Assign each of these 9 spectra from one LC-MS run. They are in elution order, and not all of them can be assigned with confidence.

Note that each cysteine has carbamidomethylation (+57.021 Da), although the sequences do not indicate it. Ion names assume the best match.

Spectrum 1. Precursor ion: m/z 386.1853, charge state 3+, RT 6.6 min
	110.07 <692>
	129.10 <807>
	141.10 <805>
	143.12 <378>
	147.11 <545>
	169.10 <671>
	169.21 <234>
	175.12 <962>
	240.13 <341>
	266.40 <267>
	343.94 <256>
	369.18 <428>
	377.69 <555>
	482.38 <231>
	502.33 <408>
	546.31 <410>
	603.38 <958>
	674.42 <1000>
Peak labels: none
Candidate: not identified

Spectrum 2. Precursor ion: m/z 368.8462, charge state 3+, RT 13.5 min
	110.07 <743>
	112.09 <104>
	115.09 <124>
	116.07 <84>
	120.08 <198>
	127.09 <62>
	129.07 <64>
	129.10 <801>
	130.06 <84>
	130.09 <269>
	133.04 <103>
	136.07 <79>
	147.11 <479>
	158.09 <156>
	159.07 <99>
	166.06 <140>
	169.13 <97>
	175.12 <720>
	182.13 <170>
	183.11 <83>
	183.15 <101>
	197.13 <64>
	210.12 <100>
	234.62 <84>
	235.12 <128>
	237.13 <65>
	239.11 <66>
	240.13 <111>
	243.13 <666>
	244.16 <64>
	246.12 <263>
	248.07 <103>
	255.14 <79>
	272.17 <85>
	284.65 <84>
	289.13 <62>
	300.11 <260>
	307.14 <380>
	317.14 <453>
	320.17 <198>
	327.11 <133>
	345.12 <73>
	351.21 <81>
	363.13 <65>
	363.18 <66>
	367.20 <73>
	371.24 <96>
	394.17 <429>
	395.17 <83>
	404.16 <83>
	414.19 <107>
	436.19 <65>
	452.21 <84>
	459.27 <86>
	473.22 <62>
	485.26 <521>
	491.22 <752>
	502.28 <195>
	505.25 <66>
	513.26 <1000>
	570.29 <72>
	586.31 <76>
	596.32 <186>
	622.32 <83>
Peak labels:
147.11: y1
307.14: y2
394.17: y3
491.22: y4
246.12: y4^2+
317.14: b2
159.07: b2^2+
414.19: b3
513.26: b4
129.10: y1-H2O
130.09: y1-NH3
289.13: y2-H2O
473.22: y4-H2O
300.11: b2-NH3
133.04: a1
485.26: a4
327.11: internal-PSC-H2O
345.12: internal-PSC
112.09: Imm-R-NH3
Candidate: CRPVTPSCK
Match confidence: 99%
Other possibilities: nothing close
Intensity explained: 50%
Protein's organism: Homo sapiens

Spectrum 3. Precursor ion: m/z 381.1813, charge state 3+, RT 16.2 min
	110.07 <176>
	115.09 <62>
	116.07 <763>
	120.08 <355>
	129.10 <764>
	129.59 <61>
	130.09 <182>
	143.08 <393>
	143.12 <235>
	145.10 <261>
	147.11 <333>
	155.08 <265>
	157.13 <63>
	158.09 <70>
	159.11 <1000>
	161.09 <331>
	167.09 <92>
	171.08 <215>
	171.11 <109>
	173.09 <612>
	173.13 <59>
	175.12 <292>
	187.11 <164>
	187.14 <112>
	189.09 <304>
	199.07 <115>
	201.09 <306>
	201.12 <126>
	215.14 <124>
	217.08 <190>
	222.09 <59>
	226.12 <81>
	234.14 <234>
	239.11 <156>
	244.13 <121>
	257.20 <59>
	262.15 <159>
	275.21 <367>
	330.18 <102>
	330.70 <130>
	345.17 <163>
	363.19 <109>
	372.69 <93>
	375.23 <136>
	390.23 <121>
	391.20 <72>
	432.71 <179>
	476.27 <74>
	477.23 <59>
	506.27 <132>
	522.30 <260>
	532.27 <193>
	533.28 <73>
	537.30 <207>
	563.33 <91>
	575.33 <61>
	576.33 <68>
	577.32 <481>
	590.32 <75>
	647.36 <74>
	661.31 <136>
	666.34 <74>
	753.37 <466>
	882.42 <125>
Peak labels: none
Candidate: no reliable match

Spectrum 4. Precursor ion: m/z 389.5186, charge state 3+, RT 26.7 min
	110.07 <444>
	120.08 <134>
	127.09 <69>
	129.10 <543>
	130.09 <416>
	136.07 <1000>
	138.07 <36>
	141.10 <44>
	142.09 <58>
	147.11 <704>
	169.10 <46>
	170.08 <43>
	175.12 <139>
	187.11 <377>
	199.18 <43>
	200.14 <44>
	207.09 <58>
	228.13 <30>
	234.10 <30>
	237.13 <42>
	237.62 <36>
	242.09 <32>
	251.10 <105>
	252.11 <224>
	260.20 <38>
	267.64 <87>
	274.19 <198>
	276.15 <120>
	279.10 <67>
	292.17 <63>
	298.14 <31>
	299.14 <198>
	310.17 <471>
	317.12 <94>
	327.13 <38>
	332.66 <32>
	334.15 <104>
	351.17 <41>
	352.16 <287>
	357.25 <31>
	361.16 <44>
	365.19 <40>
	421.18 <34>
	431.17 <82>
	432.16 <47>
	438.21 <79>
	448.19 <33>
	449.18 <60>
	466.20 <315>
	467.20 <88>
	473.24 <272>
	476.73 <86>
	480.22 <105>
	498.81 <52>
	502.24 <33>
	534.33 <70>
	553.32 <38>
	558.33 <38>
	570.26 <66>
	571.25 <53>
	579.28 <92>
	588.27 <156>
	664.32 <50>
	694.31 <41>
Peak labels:
147.11: y1
310.17: y2
473.24: y3
588.27: y4
351.17: y5^2+
476.73: y7^2+
352.16: b3
466.20: b4
579.28: b5
694.31: b6
129.10: y1-H2O
130.09: y1-NH3
292.17: y2-H2O
570.26: y4-H2O
334.15: b3-H2O
448.19: b4-H2O
449.18: b4-NH3
187.11: a2
438.21: a4
200.14: internal-NL-CO
228.13: internal-NL
237.13: internal-VH
251.10: internal-DY-CO
252.11: internal-HN
279.10: internal-DY
299.14: internal-YY-CO
327.13: internal-YY
365.19: internal-HNL
480.22: internal-HNLD
110.07: Imm-H
136.07: Imm-Y
Candidate: DVHNLDYYK
Match confidence: 99%
Other possibilities: nothing close
Intensity explained: 76%
Protein's organism: Homo sapiens

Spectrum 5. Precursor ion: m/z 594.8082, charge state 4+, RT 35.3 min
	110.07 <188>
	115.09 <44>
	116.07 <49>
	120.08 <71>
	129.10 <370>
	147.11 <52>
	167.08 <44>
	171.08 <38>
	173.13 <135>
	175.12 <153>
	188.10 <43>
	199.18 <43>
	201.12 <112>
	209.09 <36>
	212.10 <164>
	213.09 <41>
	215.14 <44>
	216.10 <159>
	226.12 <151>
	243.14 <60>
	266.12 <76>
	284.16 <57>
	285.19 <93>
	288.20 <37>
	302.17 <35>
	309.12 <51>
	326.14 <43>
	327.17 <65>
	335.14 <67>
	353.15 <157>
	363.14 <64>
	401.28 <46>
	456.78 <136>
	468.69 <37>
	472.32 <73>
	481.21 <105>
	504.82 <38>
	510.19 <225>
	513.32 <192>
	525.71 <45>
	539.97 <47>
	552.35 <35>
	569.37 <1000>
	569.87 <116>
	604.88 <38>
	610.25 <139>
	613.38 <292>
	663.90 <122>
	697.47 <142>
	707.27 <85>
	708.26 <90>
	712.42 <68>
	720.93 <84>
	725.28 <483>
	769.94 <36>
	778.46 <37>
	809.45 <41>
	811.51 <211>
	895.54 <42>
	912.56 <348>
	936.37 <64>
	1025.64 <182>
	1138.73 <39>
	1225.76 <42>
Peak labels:
175.12: y1
288.20: y2
401.28: y3
472.32: y4
569.37: y5
285.19: y5^2+
697.47: y6
811.51: y7
912.56: y8
456.78: y8^2+
1025.64: y9
513.32: y9^2+
1138.73: y10
569.87: y10^2+
1225.76: y11
613.38: y11^2+
663.90: y12^2+
720.93: y13^2+
216.10: b2
353.15: b3
481.21: b4
610.25: b5
725.28: b6
363.14: b6^2+
936.37: b8
468.69: b8^2+
525.71: b9^2+
552.35: y5-NH3
895.54: y8-NH3
712.42: y13-NH3^2+
335.14: b3-H2O
707.27: b6-H2O
708.26: b6-NH3
188.10: a2
173.13: internal-SL-CO
201.12: internal-SL
212.10: internal-PN
213.09: internal-DP
215.14: internal-LT
243.14: internal-NK
266.12: internal-QH
284.16: internal-TSL-H2O
302.17: internal-TSL
326.14: internal-PNN
510.19: internal-HQED
110.07: Imm-H
Candidate: SQHQEDPNNTSLLTNKPALLR
Match confidence: 99%
Other possibilities: nothing close
Intensity explained: 83%
Protein's organism: Homo sapiens

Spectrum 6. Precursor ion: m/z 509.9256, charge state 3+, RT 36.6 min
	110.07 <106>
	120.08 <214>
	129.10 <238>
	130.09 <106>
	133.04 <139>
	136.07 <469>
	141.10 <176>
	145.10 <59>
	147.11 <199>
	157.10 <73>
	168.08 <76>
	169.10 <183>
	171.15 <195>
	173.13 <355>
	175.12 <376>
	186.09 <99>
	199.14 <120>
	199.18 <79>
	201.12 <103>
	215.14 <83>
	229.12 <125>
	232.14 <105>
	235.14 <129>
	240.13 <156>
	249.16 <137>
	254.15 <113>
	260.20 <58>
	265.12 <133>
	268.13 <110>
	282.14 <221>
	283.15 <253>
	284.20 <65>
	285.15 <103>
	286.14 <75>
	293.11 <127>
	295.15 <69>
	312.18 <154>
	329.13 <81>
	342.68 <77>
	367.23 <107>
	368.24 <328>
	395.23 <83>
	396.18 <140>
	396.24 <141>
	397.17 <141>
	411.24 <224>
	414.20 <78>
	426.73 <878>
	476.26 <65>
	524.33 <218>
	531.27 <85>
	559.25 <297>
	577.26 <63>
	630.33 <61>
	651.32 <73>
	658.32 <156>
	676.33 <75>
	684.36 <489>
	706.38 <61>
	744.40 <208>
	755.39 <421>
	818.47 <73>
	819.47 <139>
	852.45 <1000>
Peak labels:
175.12: y1
312.18: y2
411.24: y3
524.33: y4
684.36: y5
342.68: y5^2+
755.39: y6
852.45: y7
426.73: y7^2+
476.26: y8^2+
186.09: b2
285.15: b3
414.20: b4
577.26: b5
676.33: b6
295.15: y2-NH3
168.08: b2-H2O
268.13: b3-NH3
396.18: b4-H2O
397.17: b4-NH3
559.25: b5-H2O
658.32: b6-H2O
129.10: internal-GV-CO
141.10: internal-PA-CO
157.10: internal-GV
169.10: internal-PA
201.12: internal-VE-CO
229.12: internal-VE
265.12: internal-EY-CO
286.14: internal-GVE
293.11: internal-EY
329.13: internal-PAC
110.07: Imm-H
133.04: Imm-C(cam)
136.07: Imm-Y
Candidate: QGVEYVPACLVHR
Match confidence: 99%
Other possibilities: nothing close
Intensity explained: 65%
Protein's organism: Homo sapiens

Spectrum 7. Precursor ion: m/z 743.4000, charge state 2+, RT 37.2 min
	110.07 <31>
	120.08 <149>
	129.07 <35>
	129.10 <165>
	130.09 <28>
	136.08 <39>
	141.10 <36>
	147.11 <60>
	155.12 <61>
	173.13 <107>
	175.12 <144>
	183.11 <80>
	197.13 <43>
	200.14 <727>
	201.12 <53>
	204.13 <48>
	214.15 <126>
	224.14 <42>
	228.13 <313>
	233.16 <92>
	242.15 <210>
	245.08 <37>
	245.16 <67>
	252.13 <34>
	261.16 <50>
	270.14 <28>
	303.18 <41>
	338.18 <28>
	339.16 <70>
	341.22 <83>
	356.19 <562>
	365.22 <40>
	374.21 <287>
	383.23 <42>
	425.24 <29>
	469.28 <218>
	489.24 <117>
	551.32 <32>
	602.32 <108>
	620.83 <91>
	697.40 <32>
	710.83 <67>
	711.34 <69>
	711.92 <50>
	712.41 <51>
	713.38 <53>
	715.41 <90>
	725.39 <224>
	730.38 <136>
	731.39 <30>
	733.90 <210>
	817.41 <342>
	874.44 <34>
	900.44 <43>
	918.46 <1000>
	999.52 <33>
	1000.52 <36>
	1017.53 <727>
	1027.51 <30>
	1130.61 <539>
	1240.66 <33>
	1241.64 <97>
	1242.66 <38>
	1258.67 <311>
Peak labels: none
Candidate: unidentified

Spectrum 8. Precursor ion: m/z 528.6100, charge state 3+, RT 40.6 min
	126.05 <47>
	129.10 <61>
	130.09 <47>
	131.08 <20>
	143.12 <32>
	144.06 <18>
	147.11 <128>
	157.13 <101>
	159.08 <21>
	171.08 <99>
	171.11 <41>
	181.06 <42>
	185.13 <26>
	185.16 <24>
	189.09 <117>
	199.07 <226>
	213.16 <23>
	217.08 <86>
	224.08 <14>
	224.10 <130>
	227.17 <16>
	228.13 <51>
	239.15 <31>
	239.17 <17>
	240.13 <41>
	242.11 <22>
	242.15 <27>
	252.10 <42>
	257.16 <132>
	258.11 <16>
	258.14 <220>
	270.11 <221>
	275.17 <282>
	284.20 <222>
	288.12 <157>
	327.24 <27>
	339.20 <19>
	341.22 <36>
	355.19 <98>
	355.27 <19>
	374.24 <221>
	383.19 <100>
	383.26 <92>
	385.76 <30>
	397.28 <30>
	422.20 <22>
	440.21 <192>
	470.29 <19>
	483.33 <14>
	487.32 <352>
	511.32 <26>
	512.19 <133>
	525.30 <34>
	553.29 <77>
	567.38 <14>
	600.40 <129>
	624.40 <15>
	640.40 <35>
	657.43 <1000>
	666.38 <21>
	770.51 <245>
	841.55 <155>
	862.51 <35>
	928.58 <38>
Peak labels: none
Candidate: no reliable match
Some peaks fit a peptide that may have been co-isolated: ESALGILVQK/2 at m/z 529.31, with y1 147.11, b2 217.08, y2 275.17, b3 288.12, y3 374.24, y4 487.32, y5 600.40, y6 657.43, y7 770.51, y8 841.55, y9 928.58

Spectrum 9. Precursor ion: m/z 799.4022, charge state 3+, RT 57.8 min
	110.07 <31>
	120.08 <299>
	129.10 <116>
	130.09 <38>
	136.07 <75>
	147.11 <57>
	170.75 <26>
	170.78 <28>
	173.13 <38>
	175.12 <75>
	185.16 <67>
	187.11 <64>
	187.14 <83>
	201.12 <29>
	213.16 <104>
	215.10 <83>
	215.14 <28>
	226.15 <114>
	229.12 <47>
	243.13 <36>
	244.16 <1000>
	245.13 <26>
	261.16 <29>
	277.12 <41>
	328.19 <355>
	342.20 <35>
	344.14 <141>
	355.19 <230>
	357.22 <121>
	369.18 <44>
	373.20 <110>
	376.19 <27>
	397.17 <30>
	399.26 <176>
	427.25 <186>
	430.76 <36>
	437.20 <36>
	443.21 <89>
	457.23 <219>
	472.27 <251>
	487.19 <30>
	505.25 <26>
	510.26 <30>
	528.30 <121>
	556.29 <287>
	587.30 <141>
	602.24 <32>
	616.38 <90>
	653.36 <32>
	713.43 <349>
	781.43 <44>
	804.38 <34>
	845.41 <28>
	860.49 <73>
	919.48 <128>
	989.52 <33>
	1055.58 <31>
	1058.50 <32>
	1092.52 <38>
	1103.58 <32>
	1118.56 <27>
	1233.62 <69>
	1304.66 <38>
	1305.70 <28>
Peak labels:
175.12: y1
616.38: y6
713.43: y7
357.22: y7^2+
860.49: y8
430.76: y8^2+
989.52: y9
1118.56: y10
1233.62: y11
804.38: b7
397.17: b4-H2O
510.26: b5-H2O
120.08: Imm-F
Candidate: EADVLFEVLFDEEFPGGLTIR
Match confidence: 90%
Other possibilities: nothing close
Intensity explained: 20%
Protein's organism: Homo sapiens

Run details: The origin of the sample is Homo sapiens. Experimental condition: strain: A549; material: cell lysate immunoprecipitate; genotype: FGFR3 overexpression; extract: anti-FLAG immunoprecipitation. Proteolytic enzyme: trypsin. The spectra come from Orbitrap Exploris 480, and fragmentation was by HCD.